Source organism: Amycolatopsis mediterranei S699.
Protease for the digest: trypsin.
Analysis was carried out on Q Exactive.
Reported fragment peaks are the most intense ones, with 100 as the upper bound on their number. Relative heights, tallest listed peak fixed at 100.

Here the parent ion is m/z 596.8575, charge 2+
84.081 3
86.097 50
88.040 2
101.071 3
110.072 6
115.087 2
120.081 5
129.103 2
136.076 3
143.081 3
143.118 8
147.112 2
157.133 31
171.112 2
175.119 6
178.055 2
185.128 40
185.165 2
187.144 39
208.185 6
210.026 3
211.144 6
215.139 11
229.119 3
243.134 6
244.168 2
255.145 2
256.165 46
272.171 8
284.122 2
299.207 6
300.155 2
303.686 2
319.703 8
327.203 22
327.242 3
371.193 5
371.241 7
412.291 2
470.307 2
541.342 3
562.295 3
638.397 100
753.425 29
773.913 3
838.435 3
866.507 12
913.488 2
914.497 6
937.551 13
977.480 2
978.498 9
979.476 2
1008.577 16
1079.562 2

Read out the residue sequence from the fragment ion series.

Precursor (2+) at m/z 596.8575: neutral mass 1191.700 Da.

Starting from water plus a proton (19.018), the y series reads from the C-terminus:
y1 175.119: +156.101 = R
y2 272.171: +97.052 = P
y3 371.241: +99.070 = V
y4 470.307: +99.066 = V
y5 541.342: +71.035 = A
y6 638.397: +97.055 = P
y7 753.425: +115.028 = D
y8 866.507: +113.082 = L/I
y9 937.551: +71.044 = A
y10 1008.577: +71.026 = A
Gap from the last y ion to MH+: 184.13 = tentatively A + L/I, order unknown

In the b series, reading runs from the N-terminus and begins at a proton (1.007):
b2 185.128: +184.121 = tentatively A + L/I, order unknown
b3 256.165: +71.037 = A
b4 327.203: +71.038 = A

Combined: [184.121]AALDPAVVPR. These steps give only the mass of each gap. Read L as L or I.

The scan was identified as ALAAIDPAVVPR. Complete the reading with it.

184.121: AL, 184.121 by calculation
Total: 1191.698 Da calculated, 1191.700 Da from the precursor.

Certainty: 99%
Fragment assignments:
y6 638.397
L/I immonium 86.097
b3 256.165
b2 185.128
a2 157.133
y7 753.425
b4 327.203
y10 1008.577
y9 937.551
y8 866.507
int AV-CO 143.118
y6++ 319.703
y2 272.171
y3 371.241
a4 299.207
y1 175.119
int AAID 371.193
int AA 143.081
int ID 229.119
y5 541.342
y4 470.307
int AID 300.155
int DPA 284.122
int AV 171.112
y2-NH3 255.145
D immonium 88.040
int AA-CO 115.087